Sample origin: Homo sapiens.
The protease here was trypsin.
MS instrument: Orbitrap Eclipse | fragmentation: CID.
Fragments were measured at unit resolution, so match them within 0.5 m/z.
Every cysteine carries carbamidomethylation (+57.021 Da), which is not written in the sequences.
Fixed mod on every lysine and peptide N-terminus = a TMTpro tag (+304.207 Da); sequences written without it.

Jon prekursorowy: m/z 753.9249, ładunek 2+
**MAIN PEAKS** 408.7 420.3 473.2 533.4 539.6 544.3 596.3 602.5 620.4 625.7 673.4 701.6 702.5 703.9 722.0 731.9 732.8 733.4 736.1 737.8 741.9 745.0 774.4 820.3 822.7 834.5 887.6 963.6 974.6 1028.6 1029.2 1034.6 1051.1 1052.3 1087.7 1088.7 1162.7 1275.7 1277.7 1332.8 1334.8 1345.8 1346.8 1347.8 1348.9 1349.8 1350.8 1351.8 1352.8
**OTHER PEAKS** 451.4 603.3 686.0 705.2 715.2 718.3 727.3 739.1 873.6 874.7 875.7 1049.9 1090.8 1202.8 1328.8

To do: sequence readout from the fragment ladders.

The precursor is at m/z 753.9249, its charge is 2+, and its neutral mass is 1505.835 Da.

y series, C-terminal residue first, counted from water plus a proton (19.018):
y 473.2: +454.2 = a gap, not read here
y 544.3: +71.1 = A
y 673.4: +129.1 = E
y 774.4: +101.0 = T
y 887.6: +113.2 = L/I
y 974.6: +87.0 = S
y 1087.7: +113.1 = L/I
Taking the last y ion from MH+ leaves 419.1 = D with the terminal +304.21

b series from the N-terminal end, starting value H+ (1.007):
b1 420.3: +419.3 = D with the terminal +304.21
b2 533.4: +113.1 = L/I
b3 620.4: +87.0 = S
b4 733.4: +113.0 = L/I
b5 834.5: +101.1 = T
b6 963.6: +129.1 = E
b7 1034.6: +71.0 = A
b8 1162.7: +128.1 = Q
b9 1275.7: +113.0 = L/I
b10 1332.8: +57.1 = G
From: last b ion; to: whole peptide (MH+ - H2O); difference: 156.0 = R

Peptide match DLSLTEAQIGR; calc. mass 1505.837 Da. Caveat: nothing in these steps tells L from I.

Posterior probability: 0.99
Labelled peaks: {"473.2": "y4", "544.3": "y5 +A", "673.4": "y6 +E", "774.4": "y7 +T", "887.6": "y8 +L", "974.6": "y9 +S", "1087.7": "y10 +L", "420.3": "b1 +D", "533.4": "b2 +L", "620.4": "b3 +S", "733.4": "b4 +L", "834.5": "b5 +T", "963.6": "b6 +E", "1034.6": "b7 +A", "1162.7": "b8 +Q", "1275.7": "b9 +I", "1332.8": "b10 +G", "602.5": "b3-H2O", "745.0": "p-H2O 2+", "1088.7": "y10 isotope"}